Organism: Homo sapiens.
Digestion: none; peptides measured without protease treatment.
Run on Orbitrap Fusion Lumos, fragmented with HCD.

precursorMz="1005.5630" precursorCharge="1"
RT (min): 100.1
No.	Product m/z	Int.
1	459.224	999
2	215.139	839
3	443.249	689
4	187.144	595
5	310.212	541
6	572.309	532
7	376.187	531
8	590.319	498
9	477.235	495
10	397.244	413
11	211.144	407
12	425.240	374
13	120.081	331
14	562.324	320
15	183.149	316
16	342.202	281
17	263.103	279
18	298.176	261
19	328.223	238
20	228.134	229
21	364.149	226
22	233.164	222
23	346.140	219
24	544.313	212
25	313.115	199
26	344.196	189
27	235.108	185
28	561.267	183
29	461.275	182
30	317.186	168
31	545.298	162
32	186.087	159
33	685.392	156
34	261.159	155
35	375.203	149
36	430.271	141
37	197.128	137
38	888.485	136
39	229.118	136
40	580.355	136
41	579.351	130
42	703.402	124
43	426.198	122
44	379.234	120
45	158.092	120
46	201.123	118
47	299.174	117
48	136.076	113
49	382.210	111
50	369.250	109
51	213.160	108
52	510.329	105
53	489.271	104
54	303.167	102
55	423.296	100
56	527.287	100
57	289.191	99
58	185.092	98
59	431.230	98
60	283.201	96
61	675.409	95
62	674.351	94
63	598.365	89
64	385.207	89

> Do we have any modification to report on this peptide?
None.

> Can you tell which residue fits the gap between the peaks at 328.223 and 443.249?
Gap 115.026: aspartate (D), residue mass 115.027.

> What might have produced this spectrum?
{"TLLDFINAV": "99%"}

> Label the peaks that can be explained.
303.17 → y3
215.14 → b2
328.22 → b3
443.25 → b4
590.32 → b5
703.40 → b6
888.49 → b8
425.24 → b4-H2O
572.31 → b5-H2O
685.39 → b6-H2O
187.14 → a2
562.32 → a5
675.41 → a6
342.20 → internal-LLD
375.20 → internal-FIN
376.19 → internal-LDF
489.27 → internal-LLDF
120.08 → immonium F

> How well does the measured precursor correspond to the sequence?
Computed m/z 1005.5615, giving +1.5 ppm error.

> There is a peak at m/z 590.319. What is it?
m/z 590.319 is assigned as b5, that is, the first 5 residues (TLLDF), charge 1+.

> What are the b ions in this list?
b2, b3, b4, b5, b6 and b8.

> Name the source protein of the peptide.
Ubiquitin-like modifier-activating enzyme 6 (UBA6, A0AVT1), residues 967 to 975.